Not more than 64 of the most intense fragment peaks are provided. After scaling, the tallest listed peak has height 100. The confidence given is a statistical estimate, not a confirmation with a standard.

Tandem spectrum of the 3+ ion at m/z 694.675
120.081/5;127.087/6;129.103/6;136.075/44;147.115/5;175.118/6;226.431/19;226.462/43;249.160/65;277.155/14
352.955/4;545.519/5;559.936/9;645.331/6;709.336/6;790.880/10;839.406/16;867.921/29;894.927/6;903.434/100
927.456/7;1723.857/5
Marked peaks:
mz,ion
175.12,y1
790.88,y13^2+
839.41,y14^2+
867.92,y15^2+
903.43,y16^2+
277.16,b2
894.93,y16-NH3^2+
249.16,a2
136.08,Imm-Y
Likeliest peptide: YIAGPYEC(cam)EIRNPVSASR [90%]
Share of listed intensity explained: 70%

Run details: The sample is from Homo sapiens. The sample: material: decellularized placental extracellular matrix. Digestion enzyme: trypsin. Analysis was carried out on Orbitrap Exploris 480.